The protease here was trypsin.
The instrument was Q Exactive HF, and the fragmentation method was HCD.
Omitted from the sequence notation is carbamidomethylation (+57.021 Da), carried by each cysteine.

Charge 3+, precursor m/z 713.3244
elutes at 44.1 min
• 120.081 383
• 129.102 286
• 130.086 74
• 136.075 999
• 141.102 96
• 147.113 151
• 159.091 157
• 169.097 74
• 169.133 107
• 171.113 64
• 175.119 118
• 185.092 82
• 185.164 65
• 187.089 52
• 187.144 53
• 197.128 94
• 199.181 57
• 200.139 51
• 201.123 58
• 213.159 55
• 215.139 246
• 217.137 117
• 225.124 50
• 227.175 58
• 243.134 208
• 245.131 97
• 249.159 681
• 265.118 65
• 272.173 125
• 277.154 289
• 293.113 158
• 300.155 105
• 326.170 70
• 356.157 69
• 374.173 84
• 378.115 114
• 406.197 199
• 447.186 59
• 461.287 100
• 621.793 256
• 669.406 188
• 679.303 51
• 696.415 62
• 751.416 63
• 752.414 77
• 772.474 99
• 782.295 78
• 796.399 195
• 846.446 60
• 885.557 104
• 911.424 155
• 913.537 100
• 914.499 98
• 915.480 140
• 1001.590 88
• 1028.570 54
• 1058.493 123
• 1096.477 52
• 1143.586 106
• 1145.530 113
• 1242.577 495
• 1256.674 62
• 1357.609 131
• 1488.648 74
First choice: LYELMMDPSFDGYDWKK
Match confidence: possible
Next best: IYELMMDPSFDGYDWKK, possible
The sequence fits with Ile and with Leu.
Peak labels (best match): 120.081 [imm(F)]; 129.102 [y1-H2O]; 130.086 [y1-NH3]; 136.075 [imm(Y)]; 147.113 [y1]; 159.091 [imm(W)]; 185.092 [int. PS]; 215.139 [int. EL-CO]; 217.137 [int. LM-CO]; 225.124 [int. EL-H2O]; 243.134 [int. EL]; 245.131 [int. LM]; 249.159 [a2]; 265.118 [int. YE-CO]; 277.154 [b2]; 293.113 [int. YE]; 374.173 [int. ELM]; 378.115 [int. MMD]; 406.197 [b3]; 447.186 [int. DPSF]; 461.287 [y3]; 621.793 [y10 2+]; 679.303 [y11 2+]; 796.399 [y6]; 911.424 [y7]; 1058.493 [y8]; 1145.530 [y9]; 1242.577 [y10]; 1357.609 [y11]; 1488.648 [y12]